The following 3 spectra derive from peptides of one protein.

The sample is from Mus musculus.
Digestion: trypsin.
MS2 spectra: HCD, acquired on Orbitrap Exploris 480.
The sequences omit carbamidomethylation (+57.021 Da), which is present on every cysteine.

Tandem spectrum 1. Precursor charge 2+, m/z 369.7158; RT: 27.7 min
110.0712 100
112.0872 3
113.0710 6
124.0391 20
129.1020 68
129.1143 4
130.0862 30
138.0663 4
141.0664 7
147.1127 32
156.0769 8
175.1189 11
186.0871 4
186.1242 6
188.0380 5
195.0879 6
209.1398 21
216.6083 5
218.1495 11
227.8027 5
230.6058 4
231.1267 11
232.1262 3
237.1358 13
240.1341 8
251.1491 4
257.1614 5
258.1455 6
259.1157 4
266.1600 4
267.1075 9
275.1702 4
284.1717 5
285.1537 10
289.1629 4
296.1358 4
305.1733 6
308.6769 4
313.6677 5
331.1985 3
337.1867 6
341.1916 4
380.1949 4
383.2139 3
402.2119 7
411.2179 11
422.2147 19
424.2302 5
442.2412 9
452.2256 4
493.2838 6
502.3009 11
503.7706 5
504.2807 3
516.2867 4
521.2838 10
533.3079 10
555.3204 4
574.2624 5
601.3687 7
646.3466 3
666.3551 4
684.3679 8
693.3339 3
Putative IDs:
1. HVGQVAK [99%]
Labelled peaks: immonium H at 110.07; y1-18 at 129.10; y1-17 at 130.09; y1 at 147.11; int. GQ at 186.09; a2 at 209.14; y2 at 218.15; b2 at 237.14; a3 at 266.16; int. VGQ at 285.15; b4 at 422.21; y5 at 502.30; b5 at 521.28; y6 at 601.37

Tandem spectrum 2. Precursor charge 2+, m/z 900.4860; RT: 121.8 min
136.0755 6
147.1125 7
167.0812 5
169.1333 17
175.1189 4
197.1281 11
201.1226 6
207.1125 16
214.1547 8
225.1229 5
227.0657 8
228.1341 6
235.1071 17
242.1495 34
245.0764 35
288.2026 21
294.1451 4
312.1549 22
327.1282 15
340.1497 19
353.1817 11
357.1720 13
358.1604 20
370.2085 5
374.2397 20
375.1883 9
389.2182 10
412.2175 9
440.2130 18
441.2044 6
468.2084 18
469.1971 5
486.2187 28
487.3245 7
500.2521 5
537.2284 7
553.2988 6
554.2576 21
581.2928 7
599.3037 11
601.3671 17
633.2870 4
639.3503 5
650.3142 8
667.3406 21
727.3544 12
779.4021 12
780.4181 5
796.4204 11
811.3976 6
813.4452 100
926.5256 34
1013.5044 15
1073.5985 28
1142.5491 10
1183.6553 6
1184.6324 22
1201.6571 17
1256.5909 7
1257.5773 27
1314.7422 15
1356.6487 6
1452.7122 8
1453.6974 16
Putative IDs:
1. EDIQIQFLPDNINIK [90%]
Labelled peaks: y1 at 147.11; int. IQ-28 at 214.15; b2-18 at 227.07; int. NI at 228.13; int. IQ at 242.15; b2 at 245.08; int. PDN at 327.13; b3-18 at 340.15; b3 at 358.16; int. QIQ at 370.21; y3 at 374.24; int. IQF at 389.22; int. LPDN at 440.21; b4-18 at 468.21; b4-17 at 469.20; b4 at 486.22; y4 at 487.32; int. PDNIN at 554.26; b5-18 at 581.29; b5 at 599.30; y5 at 601.37; int. PDNINI at 667.34; b6 at 727.35; y7-17 at 796.42; y7 at 813.45; y8 at 926.53; y9 at 1073.60; y10-18 at 1183.66; y10-17 at 1184.63; y10 at 1201.66; y11 at 1314.74
Likely co-fragmented peptide: AYLPVNESFGFTADLR [z=2] - y1 at 175.12; b2 at 235.11; y2 at 288.20; y7 at 779.40; y9 at 1013.50; y10 at 1142.55; y11 at 1256.59; y13 at 1452.71

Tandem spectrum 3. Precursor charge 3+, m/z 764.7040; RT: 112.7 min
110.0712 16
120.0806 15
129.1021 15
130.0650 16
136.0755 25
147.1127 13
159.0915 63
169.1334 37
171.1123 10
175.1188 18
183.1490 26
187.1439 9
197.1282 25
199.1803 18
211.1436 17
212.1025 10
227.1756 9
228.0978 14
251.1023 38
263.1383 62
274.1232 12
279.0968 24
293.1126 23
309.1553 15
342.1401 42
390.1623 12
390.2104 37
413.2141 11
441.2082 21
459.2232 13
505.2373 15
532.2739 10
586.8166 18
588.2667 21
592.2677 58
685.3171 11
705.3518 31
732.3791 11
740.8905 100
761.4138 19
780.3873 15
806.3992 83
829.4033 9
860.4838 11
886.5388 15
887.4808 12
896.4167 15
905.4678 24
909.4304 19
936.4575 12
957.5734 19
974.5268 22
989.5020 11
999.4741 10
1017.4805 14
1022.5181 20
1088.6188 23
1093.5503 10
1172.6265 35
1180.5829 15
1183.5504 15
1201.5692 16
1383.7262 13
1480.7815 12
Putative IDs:
1. LCASIHFTSPSWVTLSDGTGR [99%]
Labelled peaks: immonium H at 110.07; immonium F at 120.08; immonium W at 159.09; y1 at 175.12; b2 at 274.12; y4 at 390.21; y5 at 505.24; y6 at 592.27; b12-18^2+ at 685.32; y7 at 705.35; y8 at 806.40; b7 at 829.40; y9 at 905.47; b9-18 at 999.47; b9 at 1017.48; b11-18 at 1183.55; b11 at 1201.57
Likely co-fragmented peptide: DYASALETFAEGQK [z=2] - y1 at 147.11; b2 at 279.10; y5 at 532.27; y7 at 780.39; y8 at 909.43; y9 at 1022.52; y10 at 1093.55; y11 at 1180.58

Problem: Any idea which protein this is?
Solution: NudC domain-containing protein 1 (Nudcd1, Q6PIP5).

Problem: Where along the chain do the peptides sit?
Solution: LCASIHFTSPSWVTLSDGTGR (114-134), EDIQIQFLPDNINIK (299-313), HVGQVAK (537-543).

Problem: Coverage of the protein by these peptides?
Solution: 43 of 582 residues; coverage 7%.